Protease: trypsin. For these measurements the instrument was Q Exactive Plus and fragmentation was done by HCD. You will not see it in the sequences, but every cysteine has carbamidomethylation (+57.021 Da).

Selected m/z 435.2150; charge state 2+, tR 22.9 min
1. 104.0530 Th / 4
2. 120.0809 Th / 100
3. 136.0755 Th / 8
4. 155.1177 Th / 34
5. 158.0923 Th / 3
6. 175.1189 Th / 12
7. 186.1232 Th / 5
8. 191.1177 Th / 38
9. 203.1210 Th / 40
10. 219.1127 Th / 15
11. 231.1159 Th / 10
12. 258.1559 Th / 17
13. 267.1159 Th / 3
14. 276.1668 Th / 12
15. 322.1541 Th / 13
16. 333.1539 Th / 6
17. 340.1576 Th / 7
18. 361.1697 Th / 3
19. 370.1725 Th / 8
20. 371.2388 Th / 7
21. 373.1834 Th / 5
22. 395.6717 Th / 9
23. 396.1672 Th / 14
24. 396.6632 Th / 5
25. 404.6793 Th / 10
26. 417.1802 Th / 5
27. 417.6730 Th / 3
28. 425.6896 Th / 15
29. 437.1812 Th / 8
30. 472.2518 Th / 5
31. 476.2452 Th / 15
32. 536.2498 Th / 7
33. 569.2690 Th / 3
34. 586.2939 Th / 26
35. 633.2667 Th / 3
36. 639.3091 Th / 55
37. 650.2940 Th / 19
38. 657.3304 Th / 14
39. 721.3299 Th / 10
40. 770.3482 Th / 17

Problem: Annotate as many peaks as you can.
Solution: y1 +R (175.12); y2 +T (276.17); y4 +AE (476.25); y5 +Y (639.31); y6 +M (770.35); b2 +VM (231.12); y1-NH3 (158.09); y2-H2O (258.16); a2 (203.12); imm. M (104.05); imm. Y (136.08)

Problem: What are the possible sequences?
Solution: {"VMYAETR": "98%"}
Probably mixed in: FANVDM[+15.9949]R/2 at m/z 434.70, with b2 (219.11); y2 (322.15); b3 (333.15); y3 (437.18); y4 (536.25); y5 (650.29); y6 (721.33)